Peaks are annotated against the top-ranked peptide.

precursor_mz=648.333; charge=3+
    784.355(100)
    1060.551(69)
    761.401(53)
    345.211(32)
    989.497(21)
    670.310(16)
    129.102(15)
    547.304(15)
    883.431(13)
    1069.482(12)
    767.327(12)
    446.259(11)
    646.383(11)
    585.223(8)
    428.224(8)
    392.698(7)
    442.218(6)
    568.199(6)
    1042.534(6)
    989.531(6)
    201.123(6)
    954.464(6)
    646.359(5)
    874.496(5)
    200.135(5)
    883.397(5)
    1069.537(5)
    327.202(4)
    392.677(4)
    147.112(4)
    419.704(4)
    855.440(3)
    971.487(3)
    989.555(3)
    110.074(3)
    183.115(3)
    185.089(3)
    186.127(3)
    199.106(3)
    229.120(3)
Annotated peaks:
y1+: 147.11
y3+: 345.21
y4+: 446.26
y5+: 547.30
y6+: 646.38
y7+: 761.40
y8+: 874.50
y9+: 989.53
y10+: 1060.55
b7+: 670.31
b8+: 784.36
b8++: 392.68
b9+: 883.43
b9++: 442.22
b10+: 954.46
b11+: 1069.48
y1-H2O+: 129.10
y3-H2O+: 327.20
y9-H2O+: 971.49
y10-H2O+: 1042.53
b2-NH3+: 183.12
b8-NH3+: 767.33
int PS: 185.09
int TP: 199.11
int VT: 201.12
int DL: 229.12
int PSGDNN: 585.22
Proposed peptides:
1. KAPSGDNNVADLDVTTPTK, probability 0.99
Modified residues: none
Molecular formula: C81H135N23O32
Monoisotopic mass: 1941.9643 Da
Explained intensity: 85%
Measured neutral mass: 1941.977 Da
Order not fixed by the main ion series: K1-N7, P17-T18

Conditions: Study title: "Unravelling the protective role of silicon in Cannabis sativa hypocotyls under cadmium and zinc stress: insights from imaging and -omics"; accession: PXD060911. The sample was obtained from Cannabis sativa. Recorded for this sample: material: hypocotyl; treatment: cadmium + silicon. Cleavage enzyme: trypsin. The instrument in this experiment was TripleTOF 6600; ions were fragmented by CID.